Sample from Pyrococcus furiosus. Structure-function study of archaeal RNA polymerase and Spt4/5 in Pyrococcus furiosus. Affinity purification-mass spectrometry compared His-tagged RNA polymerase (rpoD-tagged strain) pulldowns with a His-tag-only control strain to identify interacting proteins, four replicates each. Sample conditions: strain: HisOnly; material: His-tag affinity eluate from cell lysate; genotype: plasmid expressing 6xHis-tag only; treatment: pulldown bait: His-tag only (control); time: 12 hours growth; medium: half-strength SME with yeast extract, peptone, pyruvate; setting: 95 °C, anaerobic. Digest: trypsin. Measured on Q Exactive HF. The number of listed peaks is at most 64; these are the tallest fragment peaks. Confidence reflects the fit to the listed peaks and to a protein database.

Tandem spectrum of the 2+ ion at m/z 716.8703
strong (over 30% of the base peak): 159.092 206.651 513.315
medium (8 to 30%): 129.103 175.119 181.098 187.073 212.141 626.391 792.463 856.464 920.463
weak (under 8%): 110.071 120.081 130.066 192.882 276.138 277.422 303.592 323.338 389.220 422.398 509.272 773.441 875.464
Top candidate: AGIDGVM(+15.99)M(+15.99)LPGLAR [very likely]
Monoisotopic mass: 1431.7214 Da
Mass error: +3.2 ppm
Backbone bonds with an ion: 5 of 13
Order not shown by the fragments: A1-V6, P10-A13
Labelled peaks: {"y1+ +R": 175.119, "y5+": 513.315, "y6+ +L": 626.391, "y7+ +M(+15.99)": 773.441, "y8+ +M(+15.99)": 920.463, "y8-CH4SO+": 856.464}